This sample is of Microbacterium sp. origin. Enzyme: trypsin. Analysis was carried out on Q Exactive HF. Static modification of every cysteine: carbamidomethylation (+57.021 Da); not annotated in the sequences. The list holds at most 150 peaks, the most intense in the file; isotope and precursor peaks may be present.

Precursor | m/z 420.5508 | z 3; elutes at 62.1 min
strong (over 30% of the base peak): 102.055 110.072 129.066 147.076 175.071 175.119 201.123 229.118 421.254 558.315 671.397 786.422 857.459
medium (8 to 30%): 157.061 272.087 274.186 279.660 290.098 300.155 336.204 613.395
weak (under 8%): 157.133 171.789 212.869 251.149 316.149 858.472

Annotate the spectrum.
175.119 y1, 274.186 y2, 558.315 y4, 279.660 y4^2, 671.397 y5, 336.204 y5^2, 786.422 y6, 857.459 y7, 175.071 b2, 290.098 b3, 157.061 b2-18, 272.087 b3-18, 147.076 a2, 201.123 DL-28 internal, 229.118 DL internal, 251.149 IH internal, 300.155 DLA internal, 316.149 SDL internal, 110.072 immonium H

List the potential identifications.
* SSDLADIHFVR (very high, 99%)

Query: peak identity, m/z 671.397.
m/z 671.397, ion y5, the last 5 residues (IHFVR), charge 1+.

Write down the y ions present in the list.
y1, y2, y4, y5, y6 and y7.

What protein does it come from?
UTP--glucose-1-phosphate uridylyltransferase GalU (galU, A0ACD4B3M8, Microbacterium maritypicum), residues 94 to 104; the same sequence is also encoded elsewhere (other genes: 1).